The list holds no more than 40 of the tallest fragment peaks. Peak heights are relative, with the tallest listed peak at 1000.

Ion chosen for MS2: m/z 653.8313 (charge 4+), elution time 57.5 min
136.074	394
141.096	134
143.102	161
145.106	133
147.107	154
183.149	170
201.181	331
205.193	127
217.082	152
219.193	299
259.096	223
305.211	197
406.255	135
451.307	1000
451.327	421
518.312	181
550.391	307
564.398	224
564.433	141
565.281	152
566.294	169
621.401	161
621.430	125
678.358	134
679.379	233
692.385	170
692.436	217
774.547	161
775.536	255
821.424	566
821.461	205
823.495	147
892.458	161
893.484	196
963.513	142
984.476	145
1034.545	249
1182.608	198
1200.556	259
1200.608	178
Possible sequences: {"[+304.2054]-TTGQEYSELLSEFMAAVK[+304.2054]": "99%"}
Mods: an iTRAQ 8-plex tag on the N-terminus and an iTRAQ 8-plex tag on K18 | Chemical formula: C102[13C]14H186N26[15N]2O37S | Backbone bonds with an ion: 10 of 17 | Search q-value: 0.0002 | Order not fixed by the main ion series: T2-Q4, S7-E8, L9-F13
Assigned peaks: 136.074 -> imm. Y; 305.211 -> cleaved tag; 406.255 -> b1; 451.327 -> y1; 550.391 -> y2; 621.430 -> y3; 692.385 -> b4; 692.436 -> y4; 821.424 -> b5; 823.495 -> y5; 984.476 -> b6; 1200.556 -> b8

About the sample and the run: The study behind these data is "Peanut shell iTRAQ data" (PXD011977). The sample derives from Arachis hypogaea. Sample details: run type: fraction series; material: shell; extract: high-pH reversed-phase peptide fraction; itraq channels: mixed treatment conditions. Protein cleavage by trypsin. Instrument of acquisition: TripleTOF 5600.